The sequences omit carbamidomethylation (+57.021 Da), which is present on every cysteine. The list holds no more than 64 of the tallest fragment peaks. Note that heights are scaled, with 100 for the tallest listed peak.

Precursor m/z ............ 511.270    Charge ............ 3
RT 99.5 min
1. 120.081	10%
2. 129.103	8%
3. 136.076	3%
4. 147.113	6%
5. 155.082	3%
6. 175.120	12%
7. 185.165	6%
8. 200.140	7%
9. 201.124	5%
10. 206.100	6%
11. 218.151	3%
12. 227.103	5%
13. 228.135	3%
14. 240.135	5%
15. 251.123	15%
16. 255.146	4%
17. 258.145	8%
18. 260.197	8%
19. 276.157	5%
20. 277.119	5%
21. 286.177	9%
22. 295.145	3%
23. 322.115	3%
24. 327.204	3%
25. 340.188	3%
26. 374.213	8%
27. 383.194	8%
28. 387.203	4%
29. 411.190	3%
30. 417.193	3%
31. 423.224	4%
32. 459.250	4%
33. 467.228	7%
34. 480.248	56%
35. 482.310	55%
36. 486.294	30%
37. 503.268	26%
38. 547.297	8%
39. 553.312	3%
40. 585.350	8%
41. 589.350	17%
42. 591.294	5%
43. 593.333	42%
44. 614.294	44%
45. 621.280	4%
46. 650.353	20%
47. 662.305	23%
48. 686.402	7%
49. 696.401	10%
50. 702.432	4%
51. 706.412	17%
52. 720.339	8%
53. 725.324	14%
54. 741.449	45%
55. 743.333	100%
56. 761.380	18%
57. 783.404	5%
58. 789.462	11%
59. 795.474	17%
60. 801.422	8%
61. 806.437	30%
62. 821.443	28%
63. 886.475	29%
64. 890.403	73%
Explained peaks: 147.113: y1+ +K, 260.197: y2+ +I, 486.294: y4+ +PE, 686.402: y6+ +SI, 374.213: b3+ +M[Oxidation]LI, 129.103: y1-H2O+
Proposed sequence: M[Oxidation]LIQTQDSIPEIK, probability 90%
Modified residues: oxidation on M1
Chemical formula: C66H114N16O23S
Monoisotopic mass: 1530.7963 Da
Backbone bonds with an ion: 5 of 12
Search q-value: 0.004
Organism: Toxoplasma gondii
Probable co-eluting peptide: EADLLGFEK, 2+, precursor 511.27. Ions: 276.157: y2+, 423.224: y3+, 480.248: y4+, 593.333: y5+, 706.412: y6+, 821.443: y7+

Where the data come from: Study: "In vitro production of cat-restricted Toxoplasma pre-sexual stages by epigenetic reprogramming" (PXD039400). The study's record names Homo sapiens and Toxoplasma gondii RH. Recorded for this sample: strain: RH AP2XII-1 mAID / AP2XI-2 mAID; material: infected human foreskin fibroblast cells; genotype: AP2XII-1 and AP2XI-2 conditional double knockdown (auxin-inducible degron); treatment: indole-3-acetic acid (AP2 depletion); time: 48 h; medium: DMEM with 10% fetal bovine serum. The protein sample was treated with trypsin for digestion. The instrument used was Q Exactive HF.